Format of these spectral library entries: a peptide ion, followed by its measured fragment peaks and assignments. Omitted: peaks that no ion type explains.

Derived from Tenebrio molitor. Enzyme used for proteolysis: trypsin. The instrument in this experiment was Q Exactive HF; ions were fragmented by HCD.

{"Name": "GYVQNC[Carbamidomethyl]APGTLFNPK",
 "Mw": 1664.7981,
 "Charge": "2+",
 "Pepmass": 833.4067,
 "x": [120.08, 129.10, 130.09, 136.08, 147.11, 193.10, 200.14, 215.14, 221.09, 226.15, 228.13, 243.11, 244.17, 256.13, 275.08, 320.16, 358.21, 403.14, 505.28, 545.23, 618.36, 630.33, 664.82, 776.43, 856.45, 873.48, 944.52, 1087.52, 1104.55, 1201.57, 1218.59, 1329.61],
 "ab": [0.22, 0.30, 0.08, 0.24, 0.14, 0.28, 0.05, 0.05, 0.34, 0.05, 0.24, 0.15, 0.28, 0.06, 0.05, 0.14, 0.18, 0.06, 0.11, 0.06, 0.05, 0.17, 0.13, 0.06, 0.08, 1.00, 0.30, 0.05, 0.19, 0.05, 0.23, 0.07],
 "label": ["immonium F", "y1-H2O", "y1-NH3", "immonium Y", "y1", "a2", "int(VQ-CO)", "int(TL)", "b2", "y2-H2O", "int(VQ)", "int(QN)", "y2", "int(PGT)", "int(NC[Carbamidomethyl])", "b3", "y3", "int(QNC[Carbamidomethyl])", "y4", "b5-NH3", "y5", "int(PGTLFN)", "y12-H2O++", "y7", "y8-NH3", "y8", "y9", "y10-NH3", "y10", "y11-NH3", "y11", "y12-NH3"]}
Assignment confidence: 99%